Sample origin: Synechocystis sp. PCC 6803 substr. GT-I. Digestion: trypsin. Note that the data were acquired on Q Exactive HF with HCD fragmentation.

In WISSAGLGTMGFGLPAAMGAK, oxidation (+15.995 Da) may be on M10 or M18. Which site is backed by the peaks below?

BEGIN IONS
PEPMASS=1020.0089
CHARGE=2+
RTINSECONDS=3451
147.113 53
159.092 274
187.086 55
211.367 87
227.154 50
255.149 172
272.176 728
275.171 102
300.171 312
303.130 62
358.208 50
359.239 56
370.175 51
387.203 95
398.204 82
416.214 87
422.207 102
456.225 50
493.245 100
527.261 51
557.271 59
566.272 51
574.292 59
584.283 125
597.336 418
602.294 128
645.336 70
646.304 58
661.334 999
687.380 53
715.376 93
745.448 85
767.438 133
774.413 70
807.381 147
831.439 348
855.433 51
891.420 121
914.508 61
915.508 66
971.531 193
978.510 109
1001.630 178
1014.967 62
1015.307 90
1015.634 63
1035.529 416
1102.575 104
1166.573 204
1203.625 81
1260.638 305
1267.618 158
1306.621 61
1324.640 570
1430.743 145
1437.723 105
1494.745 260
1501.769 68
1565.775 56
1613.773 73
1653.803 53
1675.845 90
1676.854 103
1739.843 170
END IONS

M18 carries the modification: WISSAGLGTMGFGLPAAM(+15.99)GAK. The modification must be on M18, not on M10, to fit y7 at 661.334, y9 at 831.439 and y11 at 1035.529.

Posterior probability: 0.99
What each peak is:
661.334: y7
272.176: a2
1324.640: y14
597.336: y7-64
1035.529: y11
831.439: y9
300.171: b2
1260.638: y14-64
159.092: W immonium
1494.745: y16
1166.573: y12
971.531: y11-64
1739.843: y19
1267.618: y13
1430.743: y16-64
767.438: y9-64
602.294: b6
584.283: b6-18
978.510: y10
1437.723: y15
1102.575: y12-64
1676.854: y19-64 isotope
275.171: y3
422.207: y4
493.245: y5
387.203: b3
715.376: b7
1675.845: y19-64
1203.625: y13-64
774.413: y8
915.508: y10-64 isotope
303.130: internal SSAG
1306.621: y14-18
914.508: y10-64
1565.775: y17
147.113: y1
687.380: a7
527.261: b5-18
855.433: b9-18
456.225: b4-18
358.208: y4-64